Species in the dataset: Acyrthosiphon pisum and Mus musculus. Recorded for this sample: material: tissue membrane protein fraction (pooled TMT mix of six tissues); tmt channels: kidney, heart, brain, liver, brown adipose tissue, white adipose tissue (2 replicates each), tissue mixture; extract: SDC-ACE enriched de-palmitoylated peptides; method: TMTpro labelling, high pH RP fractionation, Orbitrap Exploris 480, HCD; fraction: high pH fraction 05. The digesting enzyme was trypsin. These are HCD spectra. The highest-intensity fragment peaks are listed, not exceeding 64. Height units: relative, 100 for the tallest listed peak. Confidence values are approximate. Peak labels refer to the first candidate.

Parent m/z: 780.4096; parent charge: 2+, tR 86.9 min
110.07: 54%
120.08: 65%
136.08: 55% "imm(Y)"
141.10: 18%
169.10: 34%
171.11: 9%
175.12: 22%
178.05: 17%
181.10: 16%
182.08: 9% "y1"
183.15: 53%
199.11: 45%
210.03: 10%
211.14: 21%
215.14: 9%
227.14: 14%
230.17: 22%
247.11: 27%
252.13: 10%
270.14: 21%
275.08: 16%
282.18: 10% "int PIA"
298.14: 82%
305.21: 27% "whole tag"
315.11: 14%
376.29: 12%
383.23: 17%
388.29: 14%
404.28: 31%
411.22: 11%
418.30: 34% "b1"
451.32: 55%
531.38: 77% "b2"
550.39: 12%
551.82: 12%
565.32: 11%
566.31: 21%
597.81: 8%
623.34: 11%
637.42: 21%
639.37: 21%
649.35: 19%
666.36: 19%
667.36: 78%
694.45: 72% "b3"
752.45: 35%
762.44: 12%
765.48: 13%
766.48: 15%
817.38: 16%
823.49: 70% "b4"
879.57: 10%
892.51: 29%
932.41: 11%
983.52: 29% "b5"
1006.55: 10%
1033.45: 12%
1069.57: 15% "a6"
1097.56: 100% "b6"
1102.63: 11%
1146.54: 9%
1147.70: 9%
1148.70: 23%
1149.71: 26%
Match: [+304.2071]-LLYEC[+57.0215]NPIAY (confidence 99%)
Modifications: a TMTpro tag on the N-terminus and carbamidomethylation on C5 | Elemental formula: C66[13C]7H111N13[15N]2O20S | Error: +1.3 ppm | Bond coverage: 7 of 9 | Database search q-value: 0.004 | Observed mass: 1558.805 Da | Peptide ends: one end was not made by the enzyme | Order not shown by the fragments: P7-A9